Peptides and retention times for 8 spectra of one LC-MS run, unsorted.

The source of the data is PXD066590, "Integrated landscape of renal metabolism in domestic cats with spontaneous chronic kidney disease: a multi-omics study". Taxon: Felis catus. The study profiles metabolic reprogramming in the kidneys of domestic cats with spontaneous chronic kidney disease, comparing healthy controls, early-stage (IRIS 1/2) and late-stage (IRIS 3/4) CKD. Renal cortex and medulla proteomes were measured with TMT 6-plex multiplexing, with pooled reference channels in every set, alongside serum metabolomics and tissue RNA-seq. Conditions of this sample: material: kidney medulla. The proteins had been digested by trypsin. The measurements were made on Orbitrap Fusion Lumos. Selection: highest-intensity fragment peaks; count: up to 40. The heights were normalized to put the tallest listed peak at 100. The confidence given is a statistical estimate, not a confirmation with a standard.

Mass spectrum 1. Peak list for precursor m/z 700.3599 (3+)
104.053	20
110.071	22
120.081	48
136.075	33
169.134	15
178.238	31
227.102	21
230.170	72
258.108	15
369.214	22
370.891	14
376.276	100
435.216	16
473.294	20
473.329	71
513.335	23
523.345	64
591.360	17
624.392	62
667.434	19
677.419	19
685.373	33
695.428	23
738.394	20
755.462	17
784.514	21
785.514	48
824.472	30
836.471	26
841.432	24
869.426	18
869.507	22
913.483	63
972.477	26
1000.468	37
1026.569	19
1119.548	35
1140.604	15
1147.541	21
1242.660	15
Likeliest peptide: EQRPVQMMFQEATFK[+229.1629] - 99%
Peak assignments:
ion	m/z
imm M	104.053
imm F	120.081
tag ion	230.170
b2	258.108
y1	376.276
b7^2	435.216
y2	523.345
y3	624.392
y4-H2O	677.419
y4	695.428
b6	738.394
y5	824.472
a7	841.432
b7	869.426
a8	972.477
b8	1000.468
a9	1119.548
b9	1147.541
Elution time: 101.0 minutes

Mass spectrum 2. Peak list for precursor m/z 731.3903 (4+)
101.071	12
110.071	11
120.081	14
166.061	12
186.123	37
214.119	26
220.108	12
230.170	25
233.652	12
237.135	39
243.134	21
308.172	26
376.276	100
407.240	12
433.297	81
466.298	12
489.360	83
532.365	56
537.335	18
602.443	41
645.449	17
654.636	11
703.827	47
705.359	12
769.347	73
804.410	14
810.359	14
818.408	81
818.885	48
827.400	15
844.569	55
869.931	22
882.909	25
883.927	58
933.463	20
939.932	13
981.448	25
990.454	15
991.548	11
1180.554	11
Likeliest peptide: VHAVQC[+57.0215]DVRDPEMVQNTVLELIK[+229.1629] - 99%
Peak assignments:
ion	m/z
imm Q	101.071
imm H	110.071
tag ion	230.170
b2	237.135
internal LE	243.134
b3	308.172
y1	376.276
b4	407.240
y2	489.360
y3	602.443
b12^2	703.827
b13^2	769.347
b7	810.359
b14^2	818.885
y5	844.569
b15^2	882.909
b16^2	939.932
b17-H2O^2	981.448
b17^2	990.454
b10	1180.554
Elution time: 128.1 minutes

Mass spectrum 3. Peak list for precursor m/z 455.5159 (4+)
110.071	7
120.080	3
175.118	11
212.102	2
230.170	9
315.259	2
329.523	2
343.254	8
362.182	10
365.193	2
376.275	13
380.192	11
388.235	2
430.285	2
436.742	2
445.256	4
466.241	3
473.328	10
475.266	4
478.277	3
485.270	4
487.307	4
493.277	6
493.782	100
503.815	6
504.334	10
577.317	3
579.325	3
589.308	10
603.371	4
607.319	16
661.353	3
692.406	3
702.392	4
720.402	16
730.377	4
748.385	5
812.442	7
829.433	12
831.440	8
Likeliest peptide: ELHINLIPNK[+229.1629]QDR - 99%
Peak assignments:
ion	m/z
imm H	110.071
y1	175.118
internal PN	212.102
tag ion	230.170
y6^3	329.523
b3-H2O	362.182
internal HIN	365.193
b3	380.192
y4^2	388.235
y5-NH3^2	436.742
y5^2	445.256
b4-H2O	475.266
internal LHIN	478.277
y6-NH3^2	485.270
b4	493.277
y6^2	493.782
a5	579.325
b5-H2O	589.308
b5	607.319
a6	692.406
b6-H2O	702.392
b6	720.402
internal PNK[+229.1629]QD	812.442
Elution time: 45.5 minutes

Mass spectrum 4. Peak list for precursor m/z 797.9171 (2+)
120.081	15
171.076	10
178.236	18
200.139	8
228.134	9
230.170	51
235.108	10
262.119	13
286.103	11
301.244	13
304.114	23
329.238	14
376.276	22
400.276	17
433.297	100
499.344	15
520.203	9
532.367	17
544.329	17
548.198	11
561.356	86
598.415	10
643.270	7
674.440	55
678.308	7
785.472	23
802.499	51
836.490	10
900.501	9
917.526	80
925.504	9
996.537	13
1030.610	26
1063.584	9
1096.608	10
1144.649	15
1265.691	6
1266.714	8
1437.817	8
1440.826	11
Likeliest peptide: TSDFNLDQLQGK[+229.1629] - 99%
Peak assignments:
ion	m/z
imm F	120.081
b2-H2O	171.076
internal NL-CO	200.139
internal NL	228.134
tag ion	230.170
internal FN	262.119
b3-H2O	286.103
b3	304.114
y1	376.276
y2	433.297
y3-NH3	544.329
b5-NH3	548.198
y3	561.356
y4	674.440
b6	678.308
y5-NH3	785.472
y5	802.499
y6-NH3	900.501
y6	917.526
y7	1030.610
y8	1144.649
Elution time: 84.3 minutes

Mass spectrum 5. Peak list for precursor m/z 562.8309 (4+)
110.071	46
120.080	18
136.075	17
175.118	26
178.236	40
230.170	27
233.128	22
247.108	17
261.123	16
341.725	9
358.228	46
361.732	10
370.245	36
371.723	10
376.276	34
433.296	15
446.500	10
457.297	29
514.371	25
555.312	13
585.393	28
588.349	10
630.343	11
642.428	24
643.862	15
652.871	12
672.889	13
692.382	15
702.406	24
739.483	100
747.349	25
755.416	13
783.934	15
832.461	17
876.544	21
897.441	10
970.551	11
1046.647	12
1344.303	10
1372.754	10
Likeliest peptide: QVK[+229.1629]PYVEEGLHPQIIIR - 99%
Peak assignments:
ion	m/z
imm H	110.071
imm Y	136.075
y1	175.118
tag ion	230.170
internal PY-CO	233.128
internal PY	261.123
b4^2	341.725
y6-NH3^2	361.732
y6^2	370.245
y4	514.371
y14^3	555.312
b3	585.393
y10^2	588.349
b9^2	630.343
y5	642.428
y11-H2O^2	643.862
y11^2	652.871
y12^2	702.406
y6	739.483
b11^2	755.416
y13^2	783.934
y14^2	832.461
y7	876.544
y9	1046.647
b10	1372.754
Elution time: 69.4 minutes

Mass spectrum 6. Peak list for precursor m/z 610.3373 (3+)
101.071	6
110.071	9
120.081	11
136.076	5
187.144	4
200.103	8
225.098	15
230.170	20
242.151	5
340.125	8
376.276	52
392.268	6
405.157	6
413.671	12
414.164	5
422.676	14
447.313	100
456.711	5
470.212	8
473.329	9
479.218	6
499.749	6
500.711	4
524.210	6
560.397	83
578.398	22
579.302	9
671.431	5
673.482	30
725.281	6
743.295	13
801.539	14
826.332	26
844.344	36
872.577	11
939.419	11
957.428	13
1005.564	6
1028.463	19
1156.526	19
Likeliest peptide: SHDTTSNTLAQLLAK[+229.1629] - 99%
Peak assignments:
ion	m/z
imm Q	101.071
imm H	110.071
internal AQ	200.103
b2	225.098
tag ion	230.170
internal QL	242.151
b3	340.125
y1	376.276
b8-H2O^2	413.671
b8-NH3^2	414.164
b8^2	422.676
y2	447.313
b9-H2O^2	470.212
b9^2	479.218
b5-H2O	524.210
y3	560.397
y4	673.482
b7-H2O	725.281
b7	743.295
y5	801.539
b8-H2O	826.332
b8	844.344
y6	872.577
b9-H2O	939.419
b9	957.428
b10	1028.463
b11	1156.526
Elution time: 97.5 minutes

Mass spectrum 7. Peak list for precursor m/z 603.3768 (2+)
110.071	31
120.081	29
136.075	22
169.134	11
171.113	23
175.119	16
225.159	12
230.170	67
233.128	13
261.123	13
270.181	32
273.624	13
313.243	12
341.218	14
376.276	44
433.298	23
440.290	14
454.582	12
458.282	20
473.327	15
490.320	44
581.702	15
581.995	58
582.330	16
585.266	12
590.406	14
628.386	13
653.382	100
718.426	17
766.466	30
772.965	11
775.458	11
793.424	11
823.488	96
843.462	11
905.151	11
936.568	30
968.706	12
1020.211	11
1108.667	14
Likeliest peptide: GLVLGIYNK[+229.1629] - 99%
Peak assignments:
ion	m/z
imm Y	136.075
b2	171.113
tag ion	230.170
b3	270.181
y1	376.276
b5	440.290
y2	490.320
y3	653.382
y4	766.466
y5	823.488
y6	936.568
Elution time: 90.0 minutes

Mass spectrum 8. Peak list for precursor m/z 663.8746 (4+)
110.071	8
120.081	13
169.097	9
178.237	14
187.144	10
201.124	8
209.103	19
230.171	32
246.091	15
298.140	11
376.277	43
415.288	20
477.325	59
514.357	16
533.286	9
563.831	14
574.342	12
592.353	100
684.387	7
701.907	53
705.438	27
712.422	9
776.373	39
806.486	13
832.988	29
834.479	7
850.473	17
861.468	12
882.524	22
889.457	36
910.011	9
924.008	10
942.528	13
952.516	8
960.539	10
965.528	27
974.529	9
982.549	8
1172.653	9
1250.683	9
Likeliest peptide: AHGPGLEGGLVGK[+229.1629]PAEFTIDTK[+229.1629] - 99%
Peak assignments:
ion	m/z
imm H	110.071
imm F	120.081
internal PA	169.097
b2	209.103
tag ion	230.171
internal PAE	298.140
y1	376.277
internal GK[+229.1629]	415.288
y2	477.325
internal VGK[+229.1629]	514.357
b6	533.286
y3-H2O	574.342
y3	592.353
b13^2	701.907
y4	705.438
b9	776.373
y5	806.486
y11^2	832.988
b16^2	850.473
y12^2	882.524
b10	889.457
b17^2	924.008
b18-H2O^2	965.528
b18^2	974.529
y9	1250.683
Elution time: 92.5 minutes